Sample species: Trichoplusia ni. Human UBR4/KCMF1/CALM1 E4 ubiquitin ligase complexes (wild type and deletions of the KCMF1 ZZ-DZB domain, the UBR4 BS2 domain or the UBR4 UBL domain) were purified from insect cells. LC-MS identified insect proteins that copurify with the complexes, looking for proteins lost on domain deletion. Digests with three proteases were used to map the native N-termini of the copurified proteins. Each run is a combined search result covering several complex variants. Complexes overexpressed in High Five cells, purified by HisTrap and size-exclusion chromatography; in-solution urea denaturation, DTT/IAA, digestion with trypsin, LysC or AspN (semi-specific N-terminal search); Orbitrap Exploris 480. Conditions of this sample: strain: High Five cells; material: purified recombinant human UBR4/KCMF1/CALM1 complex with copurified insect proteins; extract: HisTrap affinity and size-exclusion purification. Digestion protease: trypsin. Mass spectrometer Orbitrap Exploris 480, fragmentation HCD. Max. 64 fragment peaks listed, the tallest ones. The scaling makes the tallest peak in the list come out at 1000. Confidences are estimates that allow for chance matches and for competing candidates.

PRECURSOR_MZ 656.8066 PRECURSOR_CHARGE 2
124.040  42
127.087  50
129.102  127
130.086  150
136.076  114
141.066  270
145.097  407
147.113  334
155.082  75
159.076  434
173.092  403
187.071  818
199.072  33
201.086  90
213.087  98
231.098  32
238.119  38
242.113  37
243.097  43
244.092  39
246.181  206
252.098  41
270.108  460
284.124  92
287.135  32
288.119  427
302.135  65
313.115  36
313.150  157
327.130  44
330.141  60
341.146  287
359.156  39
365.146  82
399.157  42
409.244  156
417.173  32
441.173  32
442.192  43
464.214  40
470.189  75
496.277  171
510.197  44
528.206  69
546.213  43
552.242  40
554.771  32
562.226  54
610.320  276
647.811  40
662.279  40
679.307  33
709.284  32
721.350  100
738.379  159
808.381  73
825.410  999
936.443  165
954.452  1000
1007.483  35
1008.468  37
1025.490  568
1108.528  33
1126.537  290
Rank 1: GETAESQNSYVK
Assignment confidence: 99%
Molecular formula: C54H85N15O23
Monoisotopic mass: 1311.5943 Da
Share of listed intensity explained: 87%
Bonds covered: 10 of 11
Source protein: Uncharacterized protein LOC113494602 (LOC113494602, A0A7E5VKU7)
Protein positions: 223-234
Species: Trichoplusia ni
Measured neutral mass: 1311.599 Da
Fragment ions:
* 129.102 = y1-H2O
* 130.086 = y1-NH3
* 136.076 = immonium Y
* 145.097 = int(TA-CO)
* 147.113 = y1
* 155.082 = int(TA-H2O)
* 159.076 = a2
* 173.092 = int(TA)
* 187.071 = b2
* 201.086 = int(AE)
* 213.087 = int(ET-H2O)
* 231.098 = int(ET)
* 246.181 = y2
* 270.108 = b3-H2O
* 284.124 = int(ETA-H2O)
* 288.119 = b3
* 302.135 = int(ETA)
* 330.141 = int(SQN)
* 341.146 = b4-H2O
* 359.156 = b4
* 365.146 = int(NSY)
* 409.244 = y3
* 417.173 = int(SQNS)
* 464.214 = int(NSYV)
* 470.189 = b5-H2O
* 496.277 = y4
* 554.771 = y10-H2O(2+)
* 610.320 = y5
* 721.350 = y6-NH3
* 738.379 = y6
* 808.381 = y7-NH3
* 825.410 = y7
* 936.443 = y8-H2O
* 954.452 = y8
* 1007.483 = y9-H2O
* 1008.468 = y9-NH3
* 1025.490 = y9
* 1108.528 = y10-H2O
* 1126.537 = y10